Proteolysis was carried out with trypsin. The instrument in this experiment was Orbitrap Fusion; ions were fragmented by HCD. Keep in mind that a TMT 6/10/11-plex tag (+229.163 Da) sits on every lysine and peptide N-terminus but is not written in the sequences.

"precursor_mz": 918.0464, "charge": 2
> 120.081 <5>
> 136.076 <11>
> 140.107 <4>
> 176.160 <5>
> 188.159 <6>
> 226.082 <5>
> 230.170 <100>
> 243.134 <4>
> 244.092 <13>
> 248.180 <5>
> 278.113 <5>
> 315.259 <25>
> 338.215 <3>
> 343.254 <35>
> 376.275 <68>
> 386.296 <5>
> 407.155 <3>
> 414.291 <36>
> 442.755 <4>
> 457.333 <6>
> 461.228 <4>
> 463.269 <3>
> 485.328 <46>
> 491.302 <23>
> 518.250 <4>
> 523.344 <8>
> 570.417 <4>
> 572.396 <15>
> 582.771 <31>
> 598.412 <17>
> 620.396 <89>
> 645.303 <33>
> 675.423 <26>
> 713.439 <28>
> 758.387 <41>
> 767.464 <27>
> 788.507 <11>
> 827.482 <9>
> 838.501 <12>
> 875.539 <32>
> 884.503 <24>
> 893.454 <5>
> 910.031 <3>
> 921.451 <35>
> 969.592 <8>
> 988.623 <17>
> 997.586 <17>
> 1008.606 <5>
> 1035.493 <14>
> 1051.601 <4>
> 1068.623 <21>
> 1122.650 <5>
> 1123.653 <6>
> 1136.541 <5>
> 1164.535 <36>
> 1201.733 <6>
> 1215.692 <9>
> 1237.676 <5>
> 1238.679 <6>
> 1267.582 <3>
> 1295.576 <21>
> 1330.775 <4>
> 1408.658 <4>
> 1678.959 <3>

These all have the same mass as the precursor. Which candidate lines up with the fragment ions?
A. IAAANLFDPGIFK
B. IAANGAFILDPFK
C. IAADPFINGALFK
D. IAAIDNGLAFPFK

Select D (IAAIDNGLAFPFK). Looking at matched b and y ions, we get 5 for A, 7 for B, 5 for C and 18 for D.

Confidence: confident, 99%
Identified fragments: 230.170 [tag ion], 620.396 [y3], 376.275 [y1], 485.328 [b3], 414.291 [b2], 343.254 [b1], 713.439 [b5], 767.464 [y4], 315.259 [a1], 884.503 [b7], 1068.623 [b9], 598.412 [b4], 997.586 [b8], 838.501 [y5], 1215.692 [b10], 827.482 [b6], 969.592 [a8], 523.344 [y2], 1123.653 [y8 iso1], 457.333 [a3], 1238.679 [y9 iso1], 120.081 [imm. F], 1008.606 [y7], 1122.650 [y8], 386.296 [a2], 1237.676 [y9], 570.417 [a4], 1051.601 [b9-NH3]